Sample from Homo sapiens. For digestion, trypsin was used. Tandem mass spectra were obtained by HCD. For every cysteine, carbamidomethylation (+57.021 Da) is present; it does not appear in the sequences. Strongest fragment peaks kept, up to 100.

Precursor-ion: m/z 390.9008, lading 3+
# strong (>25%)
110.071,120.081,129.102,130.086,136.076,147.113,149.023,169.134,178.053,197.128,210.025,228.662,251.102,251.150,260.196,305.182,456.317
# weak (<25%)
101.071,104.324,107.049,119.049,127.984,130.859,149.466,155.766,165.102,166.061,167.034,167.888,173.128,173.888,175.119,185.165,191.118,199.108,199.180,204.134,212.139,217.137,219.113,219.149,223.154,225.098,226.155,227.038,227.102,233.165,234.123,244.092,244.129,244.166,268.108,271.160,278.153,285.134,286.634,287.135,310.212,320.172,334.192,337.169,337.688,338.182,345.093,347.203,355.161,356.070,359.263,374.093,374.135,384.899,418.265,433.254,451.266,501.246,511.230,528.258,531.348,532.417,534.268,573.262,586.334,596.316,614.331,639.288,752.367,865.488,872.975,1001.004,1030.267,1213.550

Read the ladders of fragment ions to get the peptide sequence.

For the precursor at m/z 390.9008 in charge state 3+, the neutral mass is 1169.681 Da.

Here is the y series, read from the C-terminus and starting from water plus a proton (19.018):
y1 147.113: +128.095 = K
y2 260.196: +113.083 = L/I
y3 359.263: +99.067 = V
y4 456.317: +97.054 = P
From: last y ion; to: whole peptide (MH+); difference: 714.37 = a gap of unknown composition

b series, read from the N-terminus, beginning at a proton (1.007):
b2 251.150: +250.143 = a gap consistent with H + L/I
b3 338.182: +87.032 = S
b4 451.266: +113.084 = L/I
b5 614.331: +163.065 = Y

Joining the ladders at b 614.331 and y 456.317: 101.05 = T

Combined: [250.143]SLYTPVLK. These steps give only the mass of each gap. L stands for leucine or isoleucine, which have the same mass.

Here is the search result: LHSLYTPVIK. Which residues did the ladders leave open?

The gap of 250.143 is LH, calculated 250.143.
The peptide's calculated mass is 1169.681 Da.

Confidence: 99%
Interpreted peaks: 110.071 [immonium H] | 129.102 [y1-H2O] | 130.086 [y1-NH3] | 136.076 [immonium Y] | 147.113 [y1] | 223.154 [a2] | 228.662 [y4++] | 251.150 [b2] | 260.196 [y2] | 310.212 [internal-PVI] | 320.172 [b3-H2O] | 338.182 [b3] | 359.263 [y3] | 384.899 [prec-H2O+++] | 433.254 [b4-H2O] | 451.266 [b4] | 456.317 [y4] | 501.246 [internal-HSLY] | 586.334 [a5] | 596.316 [b5-H2O] | 614.331 [b5]